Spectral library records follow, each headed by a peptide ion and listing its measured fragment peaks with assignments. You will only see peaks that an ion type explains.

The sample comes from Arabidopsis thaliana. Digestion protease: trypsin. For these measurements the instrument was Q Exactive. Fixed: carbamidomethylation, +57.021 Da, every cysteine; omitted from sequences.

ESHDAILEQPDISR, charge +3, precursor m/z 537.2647
175.119|213 <y1> / 213.086|129 <internal-PD>
245.125|21 <y2-17> / 294.162|132 <y5(2+)>
349.183|56 <y6-18(2+)> / 375.234|411 <y3>
451.154|121 <b4-18> / 469.168|161 <b4>
490.261|246 <y4> / 522.191|236 <b5-18>
540.206|534 <b5> / 570.286|21 <y5-17>
587.314|1000 <y5> / 625.295|43 <a6>
635.278|84 <b6-18> / 653.287|410 <b6>
698.343|146 <y6-17> / 715.376|80 <y6>
766.374|110 <b7> / 844.415|23 <y7>
ID confidence: 0.99

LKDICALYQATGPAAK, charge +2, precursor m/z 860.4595
129.103|1000 <y1-18> / 130.087|61 <y1-17>
136.076|130 <imm Y> / 147.113|118 <y1>
169.097|44 <internal-PA> / 201.124|40 <y2-17>
218.150|89 <y2> / 226.119|143 <internal-GPA>
242.186|149 <b2> / 297.155|61 <internal-GPAA>
345.159|142 <internal-ICA> / 357.214|393 <b3>
386.244|209 <y4> / 389.147|68 <internal-DIC>
443.261|353 <y5> / 460.184|71 <internal-DICA>
544.312|257 <y6> / 615.345|229 <y7>
701.365|36 <b6> / 726.378|64 <y8-17>
743.404|21 <y8> / 814.453|43 <b7>
906.468|215 <y9> / 1019.553|122 <y10>
1090.597|146 <y11> / 1250.620|180 <y12>
1478.734|102 <y14>
ID confidence: 0.99